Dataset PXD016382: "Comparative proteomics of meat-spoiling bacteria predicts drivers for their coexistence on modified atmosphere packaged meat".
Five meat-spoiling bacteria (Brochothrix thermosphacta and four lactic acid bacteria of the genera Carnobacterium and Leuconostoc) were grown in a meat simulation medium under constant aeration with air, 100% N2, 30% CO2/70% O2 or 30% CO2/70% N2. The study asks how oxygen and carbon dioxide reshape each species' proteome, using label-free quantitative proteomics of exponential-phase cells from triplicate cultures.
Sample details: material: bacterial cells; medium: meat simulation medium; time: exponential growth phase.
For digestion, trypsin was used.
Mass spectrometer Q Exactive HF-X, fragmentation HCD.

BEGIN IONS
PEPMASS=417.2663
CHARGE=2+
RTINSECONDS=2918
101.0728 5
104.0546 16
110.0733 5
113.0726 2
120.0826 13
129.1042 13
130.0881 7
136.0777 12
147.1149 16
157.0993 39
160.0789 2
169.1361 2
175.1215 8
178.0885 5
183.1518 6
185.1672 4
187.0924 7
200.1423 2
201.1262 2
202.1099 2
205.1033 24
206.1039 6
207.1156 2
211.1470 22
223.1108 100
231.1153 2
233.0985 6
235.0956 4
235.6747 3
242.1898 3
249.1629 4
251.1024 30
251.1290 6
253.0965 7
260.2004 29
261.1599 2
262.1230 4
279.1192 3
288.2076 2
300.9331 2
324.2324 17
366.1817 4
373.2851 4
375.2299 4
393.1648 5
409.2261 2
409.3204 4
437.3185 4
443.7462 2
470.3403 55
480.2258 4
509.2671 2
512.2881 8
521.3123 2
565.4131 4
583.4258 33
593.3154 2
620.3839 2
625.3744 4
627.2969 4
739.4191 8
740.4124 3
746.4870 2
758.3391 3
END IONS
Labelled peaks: 147.1149 = y1, 260.2004 = y2, 373.2851 = y3, 470.3403 = y4, 235.6747 = y4++, 583.4258 = y5, 746.4870 = y6, 251.1024 = b2, 129.1042 = y1-H2O, 130.0881 = y1-NH3, 242.1898 = y2-H2O, 233.0985 = b2-H2O, 223.1108 = a2, 183.1518 = int. IP-CO, 211.1470 = int. IP, 324.2324 = int. IPL, 437.3185 = int. IPLI, 136.0777 = Y immonium
Match: SYIPLIK
Confidence: possible
Could also be: SYIPIIK - possible
Measured neutral mass: 832.518 Da